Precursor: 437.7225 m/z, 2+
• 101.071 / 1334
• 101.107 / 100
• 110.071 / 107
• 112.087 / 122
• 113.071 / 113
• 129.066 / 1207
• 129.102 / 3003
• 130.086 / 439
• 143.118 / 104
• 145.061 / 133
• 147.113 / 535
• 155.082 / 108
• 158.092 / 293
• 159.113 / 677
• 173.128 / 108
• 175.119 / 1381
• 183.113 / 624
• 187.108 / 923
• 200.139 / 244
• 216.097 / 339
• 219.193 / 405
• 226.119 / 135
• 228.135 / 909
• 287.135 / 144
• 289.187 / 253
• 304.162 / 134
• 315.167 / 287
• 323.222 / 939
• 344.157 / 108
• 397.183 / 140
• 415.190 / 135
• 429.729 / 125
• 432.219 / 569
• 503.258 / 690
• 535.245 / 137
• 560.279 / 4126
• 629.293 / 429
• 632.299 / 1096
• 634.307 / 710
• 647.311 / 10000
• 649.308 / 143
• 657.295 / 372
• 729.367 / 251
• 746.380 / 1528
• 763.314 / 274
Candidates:
#1 GAVSGAQER (firm, 99%)
Modified residues: none
Formula: C34H59N13O14
Error: +0.0 ppm
Matched intensity: 70%
Backbone bonds with an ion: 7 of 8
Source protein: Lactate utilization protein B (lutB, A0AAP7NA41)
Taxon: Bacillus amyloliquefaciens
Fragment ions:
mz,ion
101.071,a2
112.087,R-NH3 immonium
129.066,b2
145.061,internal SG
158.092,y1-NH3
159.113,internal VS-CO
175.119,y1
187.108,internal VS
200.139,a3
216.097,internal SGA
228.135,b3
287.135,y2-NH3
304.162,y2
315.167,b4
344.157,internal SGAQ
415.190,y3-NH3
432.219,y3
503.258,y4
560.279,y5
647.311,y6
746.380,y7

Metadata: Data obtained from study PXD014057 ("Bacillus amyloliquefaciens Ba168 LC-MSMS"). Organism of origin: Bacillus amyloliquefaciens. The sample: strain: Ba168 (CGMCC 6462); material: culture supernatant proteins; medium: inorganic nitrogen medium (glucose, ammonium sulfate); time: 72 h; extract: ammonium sulfate precipitate, tryptic digest. Enzyme: trypsin. MS/MS acquired on Q Exactive.